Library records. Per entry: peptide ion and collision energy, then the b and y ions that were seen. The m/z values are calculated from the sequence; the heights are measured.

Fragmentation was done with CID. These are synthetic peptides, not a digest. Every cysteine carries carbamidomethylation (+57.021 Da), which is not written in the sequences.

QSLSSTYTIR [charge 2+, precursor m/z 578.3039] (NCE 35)
* 175.119: 7.6 = y1
* 216.098: 8.6 = b2
* 288.203: 14.5 = y2
* 327.184: 0.4 = y5++
* 329.182: 11.9 = b3
* 370.701: 0.5 = y6++
* 389.251: 48.6 = y3
* 414.217: 1.9 = y7++
* 416.214: 5.0 = b4
* 470.759: 7.8 = y8++
* 503.246: 1.7 = b5
* 552.314: 100.0 = y4
* 604.294: 1.3 = b6
* 653.362: 50.6 = y5
* 740.394: 66.3 = y6
* 767.357: 1.7 = b7
* 827.426: 65.8 = y7
* 868.405: 1.1 = b8
* 940.510: 28.0 = y8
* 981.489: 1.6 = b9
* 1027.542: 4.0 = y9

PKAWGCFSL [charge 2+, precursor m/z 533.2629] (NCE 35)
* 219.134: 32.9 = y2
* 226.155: 18.4 = b2
* 242.139: 2.3 = b4++
* 270.650: 0.2 = b5++
* 297.192: 15.1 = b3
* 366.202: 20.1 = y3
* 424.200: 14.6 = b7++
* 467.716: 100.0 = b8++
* 483.271: 57.2 = b4
* 526.233: 5.7 = y4
* 540.293: 3.6 = b5
* 583.254: 22.5 = y5
* 700.324: 33.1 = b6
* 769.334: 19.7 = y6
* 840.371: 22.2 = y7
* 847.392: 53.9 = b7
* 934.424: 26.8 = b8
* 968.466: 6.6 = y8

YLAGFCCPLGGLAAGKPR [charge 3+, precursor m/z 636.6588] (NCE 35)
* 229.148: 0.2 = y4++
* 264.666: 0.1 = y5++
* 272.172: 0.6 = y2
* 277.155: 7.9 = b2
* 300.185: 0.4 = y6++
* 348.192: 2.8 = b3
* 356.727: 0.2 = y7++
* 385.238: 0.1 = y8++
* 400.267: 0.3 = y3
* 405.213: 0.7 = b4
* 413.748: 0.7 = y9++
* 457.288: 1.5 = y4
* 470.290: 0.4 = y10++
* 518.817: 3.1 = y11++
* 528.325: 1.1 = y5
* 552.282: 3.0 = b5
* 598.832: 7.8 = y12++
* 599.362: 7.8 = y6
* 678.847: 21.6 = y13++
* 712.312: 0.9 = b6
* 712.446: 0.9 = y7
* 752.382: 10.5 = y14++
* 769.468: 0.6 = y8
* 780.892: 38.8 = y15++
* 816.411: 100.0 = y16++
* 818.902: 1.2 = b16++
* 826.489: 0.8 = y9
* 867.429: 0.2 = b17++
* 872.343: 0.5 = b7
* 872.953: 2.8 = y17++
* 939.573: 0.1 = y10
* 969.396: 0.1 = b8
* 1036.626: 0.4 = y11
* 1082.480: 0.2 = b9
* 1139.501: 0.1 = b10
* 1196.523: 0.4 = b11
* 1196.657: 0.4 = y12
* 1309.607: 0.1 = b12
* 1380.644: 0.1 = b13
* 1451.681: 0.1 = b14

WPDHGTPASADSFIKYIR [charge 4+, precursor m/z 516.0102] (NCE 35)
* 175.119: 0.4 = y1
* 226.137: 0.4 = y3++
* 231.487: 0.1 = y5+++
* 268.616: 0.3 = b4++
* 284.139: 0.6 = b2
* 288.203: 0.9 = y2
* 290.184: 0.3 = y4++
* 297.127: 0.3 = b5++
* 346.726: 0.7 = y5++
* 347.651: 10.7 = b6++
* 347.862: 10.7 = y8+++
* 371.541: 0.4 = y9+++
* 396.177: 1.2 = b7++
* 399.166: 0.5 = b3
* 400.552: 11.7 = y10+++
* 420.261: 0.1 = y6++
* 424.231: 0.7 = y11+++
* 431.696: 4.3 = b8++
* 451.266: 1.2 = y3
* 456.582: 100.0 = y12+++
* 463.777: 9.2 = y7++
* 475.212: 1.1 = b9++
* 510.730: 0.9 = b10++
* 521.290: 4.4 = y8++
* 536.225: 1.5 = b4
* 554.958: 3.7 = y15+++
* 556.809: 13.2 = y9++
* 568.244: 3.5 = b11++
* 579.361: 1.2 = y4
* 591.946: 0.7 = b16+++
* 593.247: 4.0 = b5
* 593.300: 4.0 = y16+++
* 600.325: 30.6 = y10++
* 625.651: 31.9 = y17+++
* 629.641: 0.2 = b17+++
* 635.843: 15.6 = y11++
* 684.370: 40.6 = y12++
* 685.294: 11.0 = b13++
* 692.445: 0.4 = y5
* 694.294: 13.2 = b6
* 734.893: 0.9 = y13++
* 763.404: 1.5 = y14++
* 791.347: 0.1 = b7
* 839.514: 0.1 = y6
* 862.384: 0.5 = b8
* 889.447: 0.2 = y16++
* 926.546: 0.1 = y7
* 949.416: 0.1 = b9
* 1020.453: 0.1 = b10
* 1222.512: 0.1 = b12
* 1270.679: 0.1 = y11

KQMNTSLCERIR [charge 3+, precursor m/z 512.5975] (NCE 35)
* 175.119: 1.6 = y1
* 222.656: 2.2 = y3++
* 257.161: 0.8 = b2
* 287.177: 0.3 = y4++
* 288.203: 0.5 = y2
* 302.150: 0.2 = b5++
* 367.192: 0.7 = y5++
* 388.201: 0.7 = b3
* 402.208: 0.3 = b7++
* 423.734: 1.6 = y6++
* 444.304: 1.6 = y3
* 467.250: 2.5 = y7++
* 482.223: 2.0 = b8++
* 517.774: 1.4 = y8++
* 573.347: 0.6 = y4
* 574.796: 6.9 = y9++
* 603.292: 0.7 = b5
* 624.795: 0.5 = b10++
* 640.316: 56.2 = y10++
* 681.337: 2.2 = b11++
* 690.324: 1.2 = b6
* 704.345: 100.0 = y11++
* 733.377: 0.6 = y5
* 803.408: 0.4 = b7
* 846.461: 0.1 = y6
* 933.493: 0.1 = y7
* 963.439: 0.1 = b8
* 1034.541: 0.1 = y8
* 1092.481: 0.3 = b9
* 1148.584: 0.1 = y9

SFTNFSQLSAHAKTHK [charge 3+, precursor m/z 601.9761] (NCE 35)
* 235.108: 10.9 = b2
* 257.161: 0.2 = y4++
* 284.172: 0.5 = y2
* 336.155: 6.2 = b3
* 361.209: 1.6 = y6++
* 385.219: 1.5 = y3
* 396.727: 2.2 = y7++
* 440.243: 2.8 = y8++
* 450.198: 1.3 = b4
* 496.785: 3.8 = y9++
* 513.314: 2.3 = y4
* 560.815: 4.5 = y10++
* 584.352: 20.2 = y5
* 597.267: 0.2 = b5
* 604.331: 1.6 = y11++
* 646.307: 0.3 = b12++
* 677.865: 24.0 = y12++
* 684.299: 1.2 = b6
* 721.410: 2.4 = y6
* 734.886: 30.8 = y13++
* 785.410: 100.0 = y14++
* 792.448: 1.0 = y7
* 812.357: 1.0 = b7
* 829.408: 6.8 = b15++
* 858.944: 1.0 = y15++
* 879.480: 0.8 = y8
* 925.441: 0.8 = b8
* 992.564: 0.9 = y9
* 1012.473: 0.3 = b9
* 1083.510: 0.2 = b10
* 1120.622: 0.1 = y10
* 1207.654: 0.1 = y11

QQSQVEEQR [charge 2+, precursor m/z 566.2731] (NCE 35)
* 175.119: 21.1 = y1
* 257.124: 9.6 = b2
* 303.178: 70.8 = y2
* 344.156: 2.6 = b3
* 394.698: 7.6 = y6++
* 432.220: 100.0 = y3
* 438.215: 38.8 = y7++
* 472.215: 23.3 = b4
* 502.244: 28.2 = y8++
* 561.263: 54.4 = y4
* 571.283: 3.9 = b5
* 660.331: 59.5 = y5
* 700.326: 10.2 = b6
* 788.390: 23.4 = y6
* 829.369: 6.0 = b7
* 875.422: 56.5 = y7
* 957.427: 16.4 = b8

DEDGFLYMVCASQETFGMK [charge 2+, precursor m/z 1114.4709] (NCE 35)
* 335.175: 2.0 = y3
* 360.104: 1.8 = b3
* 417.125: 1.2 = b4
* 482.243: 7.4 = y4
* 564.194: 3.5 = b5
* 583.291: 7.8 = y5
* 629.284: 1.1 = y11++
* 677.278: 9.1 = b6
* 712.333: 12.5 = y6
* 776.336: 2.9 = y13++
* 832.878: 1.5 = y14++
* 840.341: 31.8 = b7
* 840.392: 31.8 = y7
* 906.412: 3.1 = y15++
* 927.424: 35.1 = y8
* 934.923: 7.5 = y16++
* 971.382: 20.2 = b8
* 998.461: 27.7 = y9
* 1056.957: 2.8 = y18++
* 1070.450: 43.0 = b9
* 1158.492: 100.0 = y10
* 1230.481: 9.0 = b10
* 1257.560: 51.8 = y11
* 1301.518: 14.7 = b11
* 1388.550: 71.0 = b12
* 1388.601: 71.0 = y12
* 1516.608: 4.6 = b13
* 1551.664: 44.8 = y13
* 1645.651: 5.5 = b14
* 1664.748: 14.4 = y14
* 1746.699: 4.0 = b15
* 1811.817: 0.8 = y15
* 1868.838: 0.6 = y16
* 1893.767: 6.7 = b16
* 1950.788: 1.0 = b17
* 1983.865: 0.1 = y17

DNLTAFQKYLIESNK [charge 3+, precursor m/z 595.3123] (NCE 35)
* 174.598: 0.1 = y3++
* 230.077: 20.9 = b2
* 239.119: 0.9 = y4++
* 261.156: 2.9 = y2
* 295.661: 8.7 = y5++
* 343.161: 12.0 = b3
* 348.188: 23.8 = y3
* 352.203: 0.1 = y6++
* 433.735: 3.2 = y7++
* 444.209: 9.9 = b4
* 459.738: 8.9 = b8++
* 477.230: 44.2 = y4
* 497.782: 11.5 = y8++
* 515.246: 4.2 = b5
* 541.269: 13.8 = b9++
* 561.811: 6.3 = y9++
* 590.314: 12.6 = y5
* 635.346: 24.1 = y10++
* 654.353: 16.1 = b11++
* 662.314: 6.8 = b6
* 670.864: 34.0 = y11++
* 703.398: 25.5 = y6
* 718.875: 9.1 = b12++
* 721.388: 85.5 = y12++
* 762.391: 4.5 = b13++
* 777.930: 100.0 = y13++
* 790.373: 3.6 = b7
* 834.951: 0.7 = y14++
* 866.462: 9.4 = y7
* 918.468: 5.3 = b8
* 994.557: 0.4 = y8
* 1081.531: 8.2 = b9
* 1122.615: 0.1 = y9
* 1194.615: 6.4 = b10
* 1269.684: 0.1 = y10
* 1307.699: 0.4 = b11

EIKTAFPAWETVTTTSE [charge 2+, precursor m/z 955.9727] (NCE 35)
* 336.140: 5.8 = y3
* 371.229: 2.5 = b3
* 437.188: 4.9 = y4
* 472.277: 3.5 = b4
* 538.235: 27.0 = y5
* 543.314: 10.4 = b5
* 587.301: 2.2 = b10++
* 637.304: 11.4 = y6
* 687.359: 1.3 = b12++
* 690.382: 40.6 = b6
* 738.352: 22.8 = y7
* 787.435: 5.0 = b7
* 788.406: 4.1 = b14++
* 834.909: 15.7 = y15++
* 838.930: 18.7 = b15++
* 858.472: 14.3 = b8
* 867.394: 21.9 = y8
* 882.446: 17.7 = b16++
* 891.451: 7.8 = y16++
* 1044.551: 19.4 = b9
* 1053.474: 17.6 = y9
* 1124.511: 2.3 = y10
* 1173.594: 17.6 = b10
* 1221.563: 100.0 = y11
* 1274.642: 7.8 = b11
* 1368.632: 18.9 = y12
* 1373.710: 43.4 = b12
* 1439.669: 3.5 = y13
* 1474.758: 12.5 = b13
* 1540.717: 7.6 = y14
* 1575.805: 6.1 = b14
* 1668.812: 1.0 = y15
* 1676.853: 0.9 = b15

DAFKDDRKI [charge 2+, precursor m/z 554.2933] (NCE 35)
* 187.071: 3.9 = b2
* 260.197: 4.1 = y2
* 266.166: 0.3 = y4++
* 289.134: 7.3 = b5++
* 334.140: 6.3 = b3
* 387.727: 23.1 = y6++
* 416.298: 35.7 = y3
* 424.698: 2.5 = b7++
* 461.261: 62.0 = y7++
* 462.235: 6.3 = b4
* 488.746: 65.1 = b8++
* 496.780: 100.0 = y8++
* 531.325: 45.1 = y4
* 577.262: 22.0 = b5
* 646.352: 71.0 = y5
* 692.289: 22.5 = b6
* 774.447: 32.2 = y6
* 848.390: 5.7 = b7
* 921.515: 4.0 = y7
* 976.485: 0.5 = b8